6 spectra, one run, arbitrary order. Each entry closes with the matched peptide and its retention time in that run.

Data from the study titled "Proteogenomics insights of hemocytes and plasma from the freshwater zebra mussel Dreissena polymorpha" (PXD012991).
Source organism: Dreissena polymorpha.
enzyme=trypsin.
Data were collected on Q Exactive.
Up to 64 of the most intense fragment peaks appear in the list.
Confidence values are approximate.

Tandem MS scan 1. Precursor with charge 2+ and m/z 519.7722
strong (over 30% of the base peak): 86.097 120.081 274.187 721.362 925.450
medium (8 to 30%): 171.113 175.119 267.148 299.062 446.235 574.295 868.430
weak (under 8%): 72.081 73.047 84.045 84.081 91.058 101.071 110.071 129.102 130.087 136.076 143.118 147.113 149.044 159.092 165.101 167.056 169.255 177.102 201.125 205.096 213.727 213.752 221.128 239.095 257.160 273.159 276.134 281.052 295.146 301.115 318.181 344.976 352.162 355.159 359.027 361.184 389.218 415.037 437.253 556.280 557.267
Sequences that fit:
* IGFFQGDVR (0.99)
Fragment ions: 120.081: imm F, 86.097: imm L/I, 274.187: y2, 925.450: y8, 721.362: y6, 574.295: y5, 446.235: y4, 175.119: y1, 171.113: b2, 267.148: int FF-CO, 868.430: y7, 318.181: b3, 276.134: int FQ, 557.267: y5-NH3, 177.102: int GF-CO, 101.071: imm Q, 72.081: imm V, 143.118: a2, 556.280: y5-H2O, 257.160: y2-NH3, 361.184: y6²⁺, 295.146: int FF, 205.096: int GF, 301.115: int QGD, 352.162: int GFF, 389.218: y3, 84.045: imm Q-NH3
RT: 58.7 min

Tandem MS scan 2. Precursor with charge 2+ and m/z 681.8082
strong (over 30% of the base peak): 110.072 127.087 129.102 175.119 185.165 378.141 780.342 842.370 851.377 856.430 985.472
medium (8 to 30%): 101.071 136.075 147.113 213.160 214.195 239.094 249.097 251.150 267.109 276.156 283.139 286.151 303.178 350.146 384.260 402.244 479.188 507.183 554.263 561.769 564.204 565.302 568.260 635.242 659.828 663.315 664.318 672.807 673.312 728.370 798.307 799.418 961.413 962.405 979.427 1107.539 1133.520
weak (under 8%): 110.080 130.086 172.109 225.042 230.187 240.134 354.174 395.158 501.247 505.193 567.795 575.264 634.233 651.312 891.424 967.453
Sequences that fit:
* [-17.0265]-QEHEGAYYVQR (0.99)
Fragment ions: 856.430: y7, 110.072: imm H, 378.141: b3, 985.472: y8, 175.119: y1, 728.370: y5, 350.146: a3, 564.204: b5, 635.242: b6, 507.183: b4, 136.075: imm Y, 267.109: int EH, 479.188: a4, 561.769: y9²⁺, 673.312: precursor-H2O²⁺ isotope, 798.307: b7, 303.178: y2, 672.807: precursor-H2O²⁺, 286.151: y2-NH3, 554.263: int YYVQ, 402.244: y3, 249.097: int EH-H2O, 101.071: imm Q, 967.453: y8-H2O
RT: 33.2 min

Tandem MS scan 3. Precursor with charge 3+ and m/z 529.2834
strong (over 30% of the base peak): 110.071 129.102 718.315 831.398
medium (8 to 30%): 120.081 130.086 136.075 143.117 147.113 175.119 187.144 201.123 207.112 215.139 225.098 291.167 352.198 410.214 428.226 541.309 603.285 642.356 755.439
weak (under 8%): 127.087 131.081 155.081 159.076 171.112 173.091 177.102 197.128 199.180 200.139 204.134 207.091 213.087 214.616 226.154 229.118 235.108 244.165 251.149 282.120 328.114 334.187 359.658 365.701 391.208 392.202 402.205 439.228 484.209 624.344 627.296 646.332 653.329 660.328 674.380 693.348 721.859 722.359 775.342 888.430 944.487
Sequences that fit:
* AYRPDDIITLHSGK (0.99)
Fragment ions: 718.315: b6, 110.071: imm H, 831.398: b7, 129.102: y1-H2O, 642.356: y6, 136.075: imm Y, 207.112: a2, 428.226: y4, 187.144: int IT-CO, 291.167: y3, 147.113: y1, 225.098: int HS, 352.198: int TLH, 755.439: y7, 201.123: int DI-CO, 410.214: y4-H2O, 215.139: int IT, 603.285: b5, 541.309: y5, 130.086: y1-NH3, 251.149: int LH, 391.208: b3, 944.487: b8, 235.108: b2, 439.228: int TLHS, 229.118: int DI, 328.114: int PDD, 334.187: int TLH-H2O, 197.128: int IT-H2O, 624.344: y6-H2O, 359.658: b6²⁺, 214.616: y4²⁺, 204.134: y2, 213.087: int PD, 282.120: int HSG
RT: 42.1 min

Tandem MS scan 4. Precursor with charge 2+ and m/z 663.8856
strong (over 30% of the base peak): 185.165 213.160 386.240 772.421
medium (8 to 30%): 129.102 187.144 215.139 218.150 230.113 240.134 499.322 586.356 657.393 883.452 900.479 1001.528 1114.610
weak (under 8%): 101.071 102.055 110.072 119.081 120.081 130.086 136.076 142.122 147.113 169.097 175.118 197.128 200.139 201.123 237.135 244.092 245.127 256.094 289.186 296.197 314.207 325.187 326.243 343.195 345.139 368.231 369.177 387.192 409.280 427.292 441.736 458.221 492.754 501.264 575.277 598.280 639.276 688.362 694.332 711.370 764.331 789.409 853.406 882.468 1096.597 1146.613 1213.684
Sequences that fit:
* IVLTQDASLPAAK (0.99)
Fragment ions: 386.240: y4, 185.165: a2, 213.160: b2, 772.421: y8, 1001.528: y10, 1114.610: y11, 657.393: y7, 900.479: y9, 215.139: int LT, 586.356: y6, 187.144: int LT-CO, 218.150: y2, 883.452: y9-NH3, 129.102: y1-H2O, 499.322: y5, 240.134: int PAA, 230.113: int TQ, 326.243: b3, 147.113: y1, 441.736: y9-H2O²⁺, 345.139: int TQD, 368.231: y4-H2O, 101.071: imm Q, 289.186: y3, 427.292: b4, 130.086: y1-NH3, 244.092: int QD, 197.128: int LT-H2O, 501.264: y10²⁺, 325.187: int LTQ-H2O, 882.468: y9-H2O, 169.097: int PA, 296.197: int VLT-H2O, 1213.684: y12, 343.195: int LTQ, 201.123: y2-NH3, 200.139: y2-H2O, 458.221: int LTQD, 492.754: y10-NH3²⁺, 1096.597: y11-H2O, 409.280: b4-H2O, 314.207: int VLT
RT: 51.4 min

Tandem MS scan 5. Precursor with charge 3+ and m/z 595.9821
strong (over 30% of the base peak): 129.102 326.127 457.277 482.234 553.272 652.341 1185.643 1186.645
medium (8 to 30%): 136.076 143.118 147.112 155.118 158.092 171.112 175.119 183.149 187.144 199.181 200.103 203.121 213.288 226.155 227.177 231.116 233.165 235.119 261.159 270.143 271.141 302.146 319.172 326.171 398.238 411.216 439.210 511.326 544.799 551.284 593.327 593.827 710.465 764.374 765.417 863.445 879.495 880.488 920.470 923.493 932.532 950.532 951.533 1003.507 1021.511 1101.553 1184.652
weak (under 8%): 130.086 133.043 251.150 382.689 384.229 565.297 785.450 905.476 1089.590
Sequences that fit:
* MGHLPLDVGTIVAYSGR (0.99)
Fragment ions: 652.341: y6, 553.272: y5, 482.234: y4, 326.127: b3, 439.210: b4, 175.119: y1, 1003.507: b10-H2O, 136.076: imm Y, 764.374: b7, 765.417: y7, 863.445: b8, 1021.511: b10, 158.092: y1-NH3, 171.112: int VA, 411.216: a4, 302.146: y3-NH3, 319.172: y3, 923.493: y9, 326.171: int PLD, 920.470: b9, 143.118: int VA-CO, 382.689: b7²⁺, 905.476: y9-H2O, 251.150: int HL
RT: 72.6 min

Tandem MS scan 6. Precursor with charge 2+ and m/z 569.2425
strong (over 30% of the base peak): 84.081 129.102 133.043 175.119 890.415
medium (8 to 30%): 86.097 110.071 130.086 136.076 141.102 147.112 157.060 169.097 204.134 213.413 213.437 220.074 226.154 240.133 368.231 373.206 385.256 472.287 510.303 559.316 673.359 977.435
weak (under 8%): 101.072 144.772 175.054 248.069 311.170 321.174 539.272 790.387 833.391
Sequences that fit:
* C[+57.0215]SGC[+57.0215]NSSPIR (0.99)
Fragment ions: 890.415: y8, 175.119: y1, 133.043: a1, 673.359: y6, 385.256: y3, 86.097: imm L/I, 977.435: y9, 220.074: a2, 559.316: y5, 472.287: y4, 368.231: y3-NH3, 248.069: b2, 833.391: y7
RT: 17.9 min